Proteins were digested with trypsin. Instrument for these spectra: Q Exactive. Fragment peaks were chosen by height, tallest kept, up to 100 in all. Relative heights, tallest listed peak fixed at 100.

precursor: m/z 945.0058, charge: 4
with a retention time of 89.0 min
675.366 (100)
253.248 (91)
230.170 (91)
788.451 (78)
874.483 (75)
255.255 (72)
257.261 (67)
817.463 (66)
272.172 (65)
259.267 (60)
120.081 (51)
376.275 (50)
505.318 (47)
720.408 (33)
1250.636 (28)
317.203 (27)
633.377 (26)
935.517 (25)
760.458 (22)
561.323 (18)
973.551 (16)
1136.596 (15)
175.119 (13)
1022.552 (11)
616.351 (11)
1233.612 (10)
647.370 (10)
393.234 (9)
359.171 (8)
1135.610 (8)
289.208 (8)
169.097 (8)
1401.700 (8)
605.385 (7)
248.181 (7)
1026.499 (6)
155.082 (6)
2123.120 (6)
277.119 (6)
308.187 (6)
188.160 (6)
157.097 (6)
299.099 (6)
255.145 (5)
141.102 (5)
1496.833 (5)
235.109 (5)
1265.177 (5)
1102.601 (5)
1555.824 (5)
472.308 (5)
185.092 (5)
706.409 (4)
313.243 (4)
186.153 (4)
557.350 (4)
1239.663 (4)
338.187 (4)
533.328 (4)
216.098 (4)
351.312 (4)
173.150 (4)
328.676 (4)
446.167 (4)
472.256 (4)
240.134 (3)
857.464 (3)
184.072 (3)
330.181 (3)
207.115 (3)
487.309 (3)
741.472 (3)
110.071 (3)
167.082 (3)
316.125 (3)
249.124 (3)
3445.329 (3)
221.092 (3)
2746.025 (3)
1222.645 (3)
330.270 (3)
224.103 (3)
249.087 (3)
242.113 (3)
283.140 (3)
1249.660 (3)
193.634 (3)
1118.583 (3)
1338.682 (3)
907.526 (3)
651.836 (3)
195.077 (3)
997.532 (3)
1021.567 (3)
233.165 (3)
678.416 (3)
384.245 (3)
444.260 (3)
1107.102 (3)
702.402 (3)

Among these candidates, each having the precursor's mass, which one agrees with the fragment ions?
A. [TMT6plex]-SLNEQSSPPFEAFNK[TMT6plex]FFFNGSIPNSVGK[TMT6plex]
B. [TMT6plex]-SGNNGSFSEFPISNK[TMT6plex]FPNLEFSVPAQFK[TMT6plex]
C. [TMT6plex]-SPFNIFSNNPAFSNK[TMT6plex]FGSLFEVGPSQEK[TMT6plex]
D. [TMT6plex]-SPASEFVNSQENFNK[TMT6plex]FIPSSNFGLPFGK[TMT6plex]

C
How many b and y ions does each candidate match? 2 for A, 2 for B, 17 for C and 2 for D.

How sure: very strong
Explained peaks: 120.08 (imm. F), 141.10 (PA-CO internal), 155.08 (GP internal), 157.10 (VG internal), 167.08 (PS-H2O internal), 169.10 (PA internal), 185.09 (PS internal), 216.10 (SQ internal), 224.10 (GPS-H2O internal), 230.17 (whole tag), 235.11 (FS internal), 242.11 (GPS internal), 249.12 (FE-CO internal), 277.12 (FE internal), 283.14 (NPA internal), 289.21 (a1), 308.19 (y3-H2O++), 316.13 (SNN internal), 317.20 (b1), 359.17 (PFN internal), 376.28 (y1), 472.26 (PFNI internal), 472.31 (NK[TMT6plex] internal), 487.31 (y2-H2O), 505.32 (y2), 533.33 (a3), 561.32 (b3), 616.35 (y3-NH3), 633.38 (y3), 647.37 (a4), 675.37 (b4), 702.40 (y4-H2O), 706.41 (FSNK[TMT6plex] internal), 720.41 (y4), 760.46 (a5), 788.45 (b5), 817.46 (y5), 857.46 (y6-NH3), 874.48 (y6), 907.53 (a6), 935.52 (b6), 973.55 (y7), 1022.55 (b7), 1102.60 (y8), 1118.58 (b8-H2O), 1136.60 (b8), 1222.65 (a9), 1233.61 (b9-NH3), 1249.66 (y9), 1250.64 (b9), 1401.70 (b11-NH3)